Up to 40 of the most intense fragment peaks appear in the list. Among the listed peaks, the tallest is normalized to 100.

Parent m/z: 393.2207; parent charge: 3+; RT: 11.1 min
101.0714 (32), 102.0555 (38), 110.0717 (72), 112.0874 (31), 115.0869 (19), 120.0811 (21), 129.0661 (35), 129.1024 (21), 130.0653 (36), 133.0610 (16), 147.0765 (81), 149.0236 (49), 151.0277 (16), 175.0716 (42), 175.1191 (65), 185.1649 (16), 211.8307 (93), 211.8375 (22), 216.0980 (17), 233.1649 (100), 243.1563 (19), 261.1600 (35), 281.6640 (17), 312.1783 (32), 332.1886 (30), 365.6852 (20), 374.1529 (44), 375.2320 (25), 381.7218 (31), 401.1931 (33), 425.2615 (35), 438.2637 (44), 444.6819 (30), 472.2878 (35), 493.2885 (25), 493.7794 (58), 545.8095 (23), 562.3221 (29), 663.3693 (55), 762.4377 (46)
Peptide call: SSQLVTHLHR - 0.99
PTMs: none
Chemical formula: C50H84N18O15
Theoretical neutral mass: 1176.6364 Da
Mass error: +3.3 ppm
Intensity explained: 51%
Bond coverage: 9 of 9
Protein: Class E basic helix-loop-helix protein 40 (BHLHE40, O14503)
Protein positions: 168-177
Neutral mass: 1176.640 Da
Residues the ladder does not order: none
Ions assigned:
101.0714: imm Q
110.0717: imm H
112.0874: imm R-NH3
147.0765: a2
175.0716: b2
175.1191: y1
216.0980: internal SQ
281.6640: y4 2+
312.1783: y2
332.1886: y5 2+
381.7218: y6 2+
425.2615: y3
438.2637: y7 2+
493.2885: y8-H2O 2+
493.7794: y8-NH3 2+
545.8095: y9 2+
562.3221: y4
663.3693: y5
762.4377: y6

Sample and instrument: Sample origin: Homo sapiens. The study maps SUMOylation sites across the human proteome with a K0-SUMO enrichment strategy and examines co-modification with phosphorylation. U2OS cells were analysed in four replicates under control conditions and, as indicated by the CI label, after inhibition of cyclin-dependent kinases. Each sample was measured unfractionated and as seven fractions. Recorded for this sample: strain: U2OS; material: cells; extract: SUMO-modified peptides enriched; method: Q Exactive HF, fractionated; fraction: fraction 6. Protein cleavage by trypsin. MS2 fragmentation method: HCD.